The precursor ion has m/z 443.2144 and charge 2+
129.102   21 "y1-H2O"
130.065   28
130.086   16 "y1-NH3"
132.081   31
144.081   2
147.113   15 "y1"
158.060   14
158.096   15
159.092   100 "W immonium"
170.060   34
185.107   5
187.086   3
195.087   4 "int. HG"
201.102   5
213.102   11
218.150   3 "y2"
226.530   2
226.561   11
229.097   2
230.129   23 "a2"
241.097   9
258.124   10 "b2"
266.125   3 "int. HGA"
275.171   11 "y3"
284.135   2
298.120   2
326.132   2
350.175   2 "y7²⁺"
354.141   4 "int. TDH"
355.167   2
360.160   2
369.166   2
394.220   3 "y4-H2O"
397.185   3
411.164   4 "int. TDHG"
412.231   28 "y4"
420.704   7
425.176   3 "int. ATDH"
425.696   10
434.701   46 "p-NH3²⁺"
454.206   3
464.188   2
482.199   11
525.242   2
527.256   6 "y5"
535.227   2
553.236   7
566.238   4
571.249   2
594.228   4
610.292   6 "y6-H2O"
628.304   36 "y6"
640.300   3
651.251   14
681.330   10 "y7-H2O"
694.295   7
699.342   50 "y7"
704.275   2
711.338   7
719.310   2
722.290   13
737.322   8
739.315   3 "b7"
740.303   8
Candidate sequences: {"WATDHGAK": "99%"}
Modifications: none | Elemental formula: C39H56N12O12 | Calculated monoisotopic mass: 884.4141 Da | Mass error: +0.2 ppm | Share of listed intensity explained: 57% | Cleavages seen: 7 of 7 | Residues whose order the peaks leave open: none

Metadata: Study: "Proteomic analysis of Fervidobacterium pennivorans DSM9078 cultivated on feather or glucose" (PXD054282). The sample was obtained from Fervidobacterium pennivorans DSM 9078. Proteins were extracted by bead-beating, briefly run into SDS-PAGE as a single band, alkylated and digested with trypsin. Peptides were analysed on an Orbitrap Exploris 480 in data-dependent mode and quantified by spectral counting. The sample was digested using trypsin. These spectra were measured on Orbitrap Exploris 480.